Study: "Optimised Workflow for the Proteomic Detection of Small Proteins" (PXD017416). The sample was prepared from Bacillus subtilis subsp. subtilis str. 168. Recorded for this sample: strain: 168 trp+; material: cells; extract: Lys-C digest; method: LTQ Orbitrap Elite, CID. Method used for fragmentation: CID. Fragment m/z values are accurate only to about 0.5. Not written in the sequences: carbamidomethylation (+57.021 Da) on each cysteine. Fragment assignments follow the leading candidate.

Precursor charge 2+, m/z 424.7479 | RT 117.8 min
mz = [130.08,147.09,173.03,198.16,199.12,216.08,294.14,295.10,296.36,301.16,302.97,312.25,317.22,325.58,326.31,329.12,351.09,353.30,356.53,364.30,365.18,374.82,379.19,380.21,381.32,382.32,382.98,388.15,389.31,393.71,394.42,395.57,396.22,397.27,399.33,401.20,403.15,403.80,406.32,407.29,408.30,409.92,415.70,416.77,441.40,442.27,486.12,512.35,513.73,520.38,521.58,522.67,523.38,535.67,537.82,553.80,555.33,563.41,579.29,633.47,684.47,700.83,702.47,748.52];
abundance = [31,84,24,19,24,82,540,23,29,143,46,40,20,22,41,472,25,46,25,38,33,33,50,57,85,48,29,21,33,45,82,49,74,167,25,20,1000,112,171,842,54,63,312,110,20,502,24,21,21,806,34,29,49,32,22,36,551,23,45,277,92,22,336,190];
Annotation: 147.09 y1; 294.14 y2; 407.29 y3; 520.38 y4; 633.47 y5; 748.52 y6; 216.08 b2; 329.12 b3; 442.27 b4; 555.33 b5; 702.47 b6; 130.08 y1-NH3; 389.31 y3-H2O; 198.16 b2-H2O; 684.47 b6-H2O; 301.16 a3; 415.70 prec-H2O(2+); 408.30 y3 13C
Match: [Carbamyl]-GDLILFK
Confidence in the match: 90%
Other contenders: -
PTMs: carbamylation on the N-terminus
Chemical formula: C40H65N9O11
Calculated monoisotopic mass: 847.4804 Da
Bonds covered: 6 of 6